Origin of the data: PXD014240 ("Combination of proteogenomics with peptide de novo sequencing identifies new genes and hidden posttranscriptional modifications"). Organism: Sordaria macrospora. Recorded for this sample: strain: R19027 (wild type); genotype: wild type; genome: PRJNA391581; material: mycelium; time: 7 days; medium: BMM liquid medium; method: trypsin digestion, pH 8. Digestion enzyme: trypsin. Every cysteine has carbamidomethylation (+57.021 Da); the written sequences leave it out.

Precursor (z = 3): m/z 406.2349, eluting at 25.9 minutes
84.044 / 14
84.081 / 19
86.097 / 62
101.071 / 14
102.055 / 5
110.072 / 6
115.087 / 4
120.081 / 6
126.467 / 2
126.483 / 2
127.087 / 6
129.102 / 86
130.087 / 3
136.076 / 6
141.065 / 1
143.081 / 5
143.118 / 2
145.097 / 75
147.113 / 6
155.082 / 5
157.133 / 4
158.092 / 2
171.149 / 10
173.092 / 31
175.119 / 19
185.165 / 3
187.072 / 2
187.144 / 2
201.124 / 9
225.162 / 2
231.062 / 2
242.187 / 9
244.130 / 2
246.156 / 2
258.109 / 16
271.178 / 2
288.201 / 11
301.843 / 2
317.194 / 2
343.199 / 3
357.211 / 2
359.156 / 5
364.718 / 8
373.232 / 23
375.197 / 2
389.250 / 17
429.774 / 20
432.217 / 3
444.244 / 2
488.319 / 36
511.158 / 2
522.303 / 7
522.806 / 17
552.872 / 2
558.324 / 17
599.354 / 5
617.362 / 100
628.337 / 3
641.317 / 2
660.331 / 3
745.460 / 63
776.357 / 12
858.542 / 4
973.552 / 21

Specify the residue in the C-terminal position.
Arginine, i.e. R.

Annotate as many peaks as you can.
y1 175.119 | y2 288.201 | y3 389.250 | y4 488.319 | y5 617.362 | y6 745.460 | y6 2+ 373.232 | y7 858.542 | y7 2+ 429.774 | y9 2+ 522.806 | y10 2+ 558.324 | b2 173.092 | b3 244.130 | b4 359.156 | y1-NH3 158.092 | y2-NH3 271.178 | y5-H2O 599.354 | y6-NH3 2+ 364.718 | b2-H2O 155.082 | a2 145.097 | internal AA-CO 115.087 | internal AA 143.081 | internal AD 187.072 | internal VT 201.124 | internal IK 242.187 | internal AAD 258.109 | internal DIK 357.211 | E-H2O immonium 84.044 | K-NH3 immonium 84.081 | L/I immonium 86.097 | E immonium 102.055

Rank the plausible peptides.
{"TAADIKEVTIR": "very high, 99%"}

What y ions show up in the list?
y1, y2, y3, y4, y5, y6, y7, y9 and y10.